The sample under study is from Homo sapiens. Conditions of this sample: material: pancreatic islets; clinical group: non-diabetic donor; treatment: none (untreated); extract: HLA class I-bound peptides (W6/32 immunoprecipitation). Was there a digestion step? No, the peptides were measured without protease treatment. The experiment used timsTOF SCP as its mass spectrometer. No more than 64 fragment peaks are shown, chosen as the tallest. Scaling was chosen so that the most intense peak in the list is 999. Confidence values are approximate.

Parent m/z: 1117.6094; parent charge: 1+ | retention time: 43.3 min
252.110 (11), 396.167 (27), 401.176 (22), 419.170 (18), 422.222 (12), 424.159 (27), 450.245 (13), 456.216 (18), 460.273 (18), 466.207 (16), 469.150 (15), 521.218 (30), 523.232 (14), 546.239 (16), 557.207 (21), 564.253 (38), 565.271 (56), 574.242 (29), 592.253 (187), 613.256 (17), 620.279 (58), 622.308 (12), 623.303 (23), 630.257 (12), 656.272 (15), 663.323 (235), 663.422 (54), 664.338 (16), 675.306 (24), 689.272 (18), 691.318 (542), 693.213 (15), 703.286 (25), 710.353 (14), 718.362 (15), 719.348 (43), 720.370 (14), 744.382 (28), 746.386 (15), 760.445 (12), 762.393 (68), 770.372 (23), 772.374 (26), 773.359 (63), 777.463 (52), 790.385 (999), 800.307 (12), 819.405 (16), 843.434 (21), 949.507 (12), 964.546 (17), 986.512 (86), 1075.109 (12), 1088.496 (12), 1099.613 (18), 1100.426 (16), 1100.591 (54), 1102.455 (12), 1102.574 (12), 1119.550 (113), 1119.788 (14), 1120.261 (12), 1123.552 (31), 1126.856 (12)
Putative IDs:
1. APGDNHVVPVL (confident, 99%)
Chemical formula: C50H80N14O15; Bonds covered: 7 of 10; Taxon: Homo sapiens; Stretches of unproven order: A1-P2, G3-D4, P9-V10
Assignments:
  252.11 internal-NH
  424.16 internal-GDNH
  450.25 internal-NHVV
  466.21 internal-DNHV
  521.22 internal-PGDNH
  564.25 a6
  574.24 b6-H2O
  592.25 b6
  620.28 internal-PGDNHV
  663.32 a7
  663.42 y6
  691.32 b7
  760.45 y7-NH3
  762.39 a8
  772.37 b8-H2O
  773.36 b8-NH3
  777.46 y7
  790.39 b8
  949.51 y9
  986.51 b10
  1100.59 precursor-NH3